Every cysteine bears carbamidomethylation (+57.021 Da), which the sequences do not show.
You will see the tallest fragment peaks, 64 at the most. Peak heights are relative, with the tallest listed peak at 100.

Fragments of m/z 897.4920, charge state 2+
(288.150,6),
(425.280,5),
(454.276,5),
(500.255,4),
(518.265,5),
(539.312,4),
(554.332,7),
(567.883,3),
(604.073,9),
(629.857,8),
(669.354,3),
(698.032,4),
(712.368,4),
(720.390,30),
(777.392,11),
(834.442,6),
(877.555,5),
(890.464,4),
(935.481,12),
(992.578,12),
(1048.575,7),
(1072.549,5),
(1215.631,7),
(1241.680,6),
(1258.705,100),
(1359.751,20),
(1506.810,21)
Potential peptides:
  TSVFTPLLTNPKLDTF (probable, 90%)
Modified residues: none; Molecular formula: C84H132N18O25; Monoisotopic mass: 1792.9611 Da; Matched intensity: 71%; Cleavages seen: 7 of 15; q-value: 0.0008; Observed mass: 1792.969 Da; Peptide ends: one end was not made by the enzyme
Assigned peaks: y6 (720.390); y7 +N (834.442); y8 +T (935.481); y9 +L (1048.575); y11 +PL (1258.705); y11 2+ (629.857); y12 +T (1359.751); y13 +F (1506.810); b3 +TSV (288.150); y11-NH3 (1241.680); b5-H2O (518.265)

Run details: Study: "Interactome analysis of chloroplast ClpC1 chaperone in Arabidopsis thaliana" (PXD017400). The material is from Arabidopsis thaliana. Sample details: material: rosette leaf, StrepTactin affinity eluate. Protein cleavage by trypsin. The peptides were measured on Q Exactive.